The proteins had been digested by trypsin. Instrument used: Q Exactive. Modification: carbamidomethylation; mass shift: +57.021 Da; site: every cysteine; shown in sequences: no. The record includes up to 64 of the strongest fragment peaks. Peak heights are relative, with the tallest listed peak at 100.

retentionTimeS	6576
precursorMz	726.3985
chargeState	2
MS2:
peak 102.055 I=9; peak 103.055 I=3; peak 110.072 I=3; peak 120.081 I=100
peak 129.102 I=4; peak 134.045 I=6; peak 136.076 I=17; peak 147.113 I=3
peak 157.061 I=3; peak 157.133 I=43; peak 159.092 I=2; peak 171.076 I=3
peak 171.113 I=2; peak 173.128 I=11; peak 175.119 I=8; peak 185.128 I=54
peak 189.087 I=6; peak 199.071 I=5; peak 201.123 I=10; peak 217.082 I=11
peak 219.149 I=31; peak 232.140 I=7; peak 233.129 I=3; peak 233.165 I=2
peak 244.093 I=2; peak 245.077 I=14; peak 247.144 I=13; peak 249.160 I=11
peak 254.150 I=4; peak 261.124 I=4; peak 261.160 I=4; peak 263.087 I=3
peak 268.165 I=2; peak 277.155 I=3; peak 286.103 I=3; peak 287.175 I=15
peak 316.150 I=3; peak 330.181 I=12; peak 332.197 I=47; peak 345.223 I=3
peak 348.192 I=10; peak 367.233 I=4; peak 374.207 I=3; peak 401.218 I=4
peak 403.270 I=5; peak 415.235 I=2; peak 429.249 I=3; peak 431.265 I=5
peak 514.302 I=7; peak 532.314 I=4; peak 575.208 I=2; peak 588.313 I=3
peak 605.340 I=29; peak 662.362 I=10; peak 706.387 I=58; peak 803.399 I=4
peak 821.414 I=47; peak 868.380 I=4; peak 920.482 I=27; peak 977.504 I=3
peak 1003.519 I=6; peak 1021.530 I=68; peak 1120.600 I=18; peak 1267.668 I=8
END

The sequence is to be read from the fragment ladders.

Since the precursor at m/z 726.3985 has charge 2+, its neutral mass is 1450.782 Da.

y series, C-terminal end first, starting from the mass of water plus a proton (19.018):
y1 175.119: +156.101 = R
y2 232.140: +57.021 = G
y3 345.223: +113.083 = L/I
y5 605.340: +260.117 = perhaps L/I + M(+15.99), or P + Y (order unknown)
y6 706.387: +101.047 = T
y7 821.414: +115.027 = D
y8 920.482: +99.068 = V
y9 1021.530: +101.048 = T
y10 1120.600: +99.070 = V
y11 1267.668: +147.068 = F
Beyond the last y ion, up to the whole peptide (MH+): 184.12 = perhaps A + L/I (order unknown)

b series (read from the N-terminus; start 1.007, a proton):
b2 185.128: +184.121 = perhaps A + L/I (order unknown)
b3 332.197: +147.069 = F
b4 431.265: +99.068 = V
b5 532.314: +101.049 = T

So far the sequence reads [184.121 Da]FVTVDT[260.117 Da]LGR, with masses in place of the unread parts. Each L may be isoleucine.

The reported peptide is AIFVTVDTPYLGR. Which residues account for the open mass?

AI accounts for the 184.121 gap (calc. 184.121).
PY accounts for the 260.117 gap (calc. 260.116).
Calculated mass 1450.782 Da; observed 1450.782 Da.

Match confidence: 0.99
Ions assigned: imm(F) 120.081; y9 1021.530; y6 706.387; b2 185.128; y7 821.414; b3 332.197; a2 157.133; int(FV-CO) 219.149; y5 605.340; y8 920.482; y10 1120.600; imm(Y) 136.076; int(FV) 247.144; int(FVT-H2O) 330.181; int(DT) 217.082; int(YL-CO) 249.160; int(VT-CO) 173.128; int(FVT) 348.192; int(VT) 201.123; y11 1267.668; y1 175.119; y2 232.140; b5-H2O 514.302; int(DT-CO) 189.087; y9-H2O 1003.519; int(DT-H2O) 199.071; b4 431.265; a4 403.270; y7-H2O 803.399; b5 532.314; int(PY) 261.124; int(IF) 261.160; int(YL) 277.155; int(TVD) 316.150; y3 345.223; y5-NH3 588.313; int(PY-CO) 233.129; int(PYL) 374.207; int(IF-CO) 233.165; int(LG) 171.113